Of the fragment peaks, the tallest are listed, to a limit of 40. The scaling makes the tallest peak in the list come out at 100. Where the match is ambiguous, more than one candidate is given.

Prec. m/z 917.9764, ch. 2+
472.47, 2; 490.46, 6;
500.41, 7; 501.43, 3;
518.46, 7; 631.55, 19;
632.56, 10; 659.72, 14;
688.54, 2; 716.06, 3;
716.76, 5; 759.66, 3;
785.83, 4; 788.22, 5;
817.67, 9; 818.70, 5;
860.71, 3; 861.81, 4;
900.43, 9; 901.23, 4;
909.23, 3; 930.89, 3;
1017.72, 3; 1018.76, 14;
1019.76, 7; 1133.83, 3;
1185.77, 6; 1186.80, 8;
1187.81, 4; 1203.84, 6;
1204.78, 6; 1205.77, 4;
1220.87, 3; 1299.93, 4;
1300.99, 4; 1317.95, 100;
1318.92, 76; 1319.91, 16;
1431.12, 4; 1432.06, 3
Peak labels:
688.54 → y6
759.66 → y7 +A
860.71 → y8 +T
1018.76 → y10 +GT
1133.83 → y11 +D
1220.87 → y12 +S
1317.95 → y13 +P
659.72 → y13++
1431.12 → y14 +L
716.06 → y14++
788.22 → y16++ +GS
861.81 → y17++ +F
518.46 → b5
817.67 → b8 +PSD
1203.84 → y12-NH3
1299.93 → y13-H2O
500.41 → b5-H2O
490.46 → a5
909.23 → parent-H2O++
501.43 → b5-H2O isotope
818.70 → b8 isotope
1019.76 → y10 isotope
1318.92 → y13 isotope
1432.06 → y14 isotope
Putative IDs:
1) LFGSLPSDGTTAADLIEK	0.99
Modified residues: none | Mass error: +1.2 ppm | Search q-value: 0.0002 | Protein match: mitochondrial processing peptidase (SELMODRAFT_146300, D8RE06) | Residues: 260-277

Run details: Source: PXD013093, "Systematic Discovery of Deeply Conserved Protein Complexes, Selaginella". The sample was sourced from Selaginella moellendorffii. Experimental condition: run type: fraction series; material: green tissue; extract: native protein extract, size exclusion chromatography; fraction: SEC fraction 03. Digestion of the proteins employed trypsin. Spectrometer: Orbitrap Fusion Lumos. Low-resolution MS/MS; allow 0.5 m/z on fragment masses.